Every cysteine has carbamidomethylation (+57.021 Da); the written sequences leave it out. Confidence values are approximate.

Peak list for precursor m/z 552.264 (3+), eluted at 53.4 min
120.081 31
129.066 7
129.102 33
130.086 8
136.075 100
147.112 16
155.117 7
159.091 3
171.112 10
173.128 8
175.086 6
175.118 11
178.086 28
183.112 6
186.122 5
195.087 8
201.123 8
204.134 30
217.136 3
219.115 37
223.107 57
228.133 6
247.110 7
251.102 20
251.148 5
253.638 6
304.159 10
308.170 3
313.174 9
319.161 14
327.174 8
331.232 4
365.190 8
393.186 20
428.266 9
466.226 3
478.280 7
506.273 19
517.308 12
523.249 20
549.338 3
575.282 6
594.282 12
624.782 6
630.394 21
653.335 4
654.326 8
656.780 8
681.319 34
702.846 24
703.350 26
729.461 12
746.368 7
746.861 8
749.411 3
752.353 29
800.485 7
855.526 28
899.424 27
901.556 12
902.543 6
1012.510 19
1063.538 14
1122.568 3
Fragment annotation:
imm Y	136.075
a2	223.107
y7	681.319
y1-H2O	129.102
imm F	120.081
y2	204.134
y8	752.353
y9	899.424
y14^2 13C	703.350
y14^2	702.846
y5	523.249
b2	251.102
int PTGH	393.186
int PTGHL	506.273
y10	1012.510
y1	147.112
y3	319.161
y6	594.282
int GH	195.087
y13^2	654.326
y1-NH3	130.086
y15^2	746.368
int AG	129.066
y11^2	575.282
y2-H2O	186.122
int HL	251.148
int PTGHLF	653.335
int GHL	308.170
y4	466.226
Putative peptide: YSPTGHLFASAGFDGK
Est. probability: 99%
Theoretical neutral mass: 1653.7787 Da

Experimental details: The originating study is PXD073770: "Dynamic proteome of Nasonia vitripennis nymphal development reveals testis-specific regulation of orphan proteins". This sample is of Nasonia vitripennis origin. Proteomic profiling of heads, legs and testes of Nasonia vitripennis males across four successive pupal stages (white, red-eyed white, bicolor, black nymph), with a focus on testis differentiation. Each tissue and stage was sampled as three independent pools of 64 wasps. Proteins were proteolysed with trypsin. Mass spectrometer used: Q Exactive HF.